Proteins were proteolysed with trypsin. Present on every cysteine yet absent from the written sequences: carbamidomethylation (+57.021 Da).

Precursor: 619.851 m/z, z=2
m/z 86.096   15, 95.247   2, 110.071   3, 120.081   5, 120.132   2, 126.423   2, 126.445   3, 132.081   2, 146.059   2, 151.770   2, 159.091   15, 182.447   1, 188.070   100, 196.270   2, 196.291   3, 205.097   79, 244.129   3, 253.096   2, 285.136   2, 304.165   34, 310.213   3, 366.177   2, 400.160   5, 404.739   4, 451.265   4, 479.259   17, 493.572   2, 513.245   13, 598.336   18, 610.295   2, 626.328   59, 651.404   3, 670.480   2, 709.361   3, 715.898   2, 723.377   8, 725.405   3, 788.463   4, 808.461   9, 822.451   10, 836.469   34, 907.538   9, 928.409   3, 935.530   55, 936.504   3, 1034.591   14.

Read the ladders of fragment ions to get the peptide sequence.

The 2+ precursor ion, m/z 619.851, has neutral mass 1237.687 Da.

b series, read from the N-terminus, starting from a proton (1.007):
b ion 479.259: +478.252 = a stretch that the mass alone does not identify
b ion 626.328: +147.069 = F
b ion 723.377: +97.049 = P
b ion 836.469: +113.092 = L/I
b ion 935.530: +99.061 = V
b ion 1034.591: +99.061 = V
Last b -> MH+ - H2O (whole peptide): 186.09 = W

What the steps support is <gap 478.252>FPLVVW; they leave the rest open. Any L could be I.

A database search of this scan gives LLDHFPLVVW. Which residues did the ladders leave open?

478.252 = LLDH (calculated 478.254)
The peptide's calculated mass is 1237.686 Da.

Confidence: 99%
Assignments: y1 at 205.097; b5 at 626.328; b8 at 935.530; y2 at 304.165; b7 at 836.469; a5 at 598.336; b4 at 479.259; immonium W at 159.091; immonium L/I at 86.096; b9 at 1034.591; internal LDHF at 513.245; a8 at 907.538; b6 at 723.377; internal DHF at 400.160; immonium F at 120.081; a4 at 451.265; immonium H at 110.071; internal PLV at 310.213; internal HF at 285.136; internal LDH at 366.177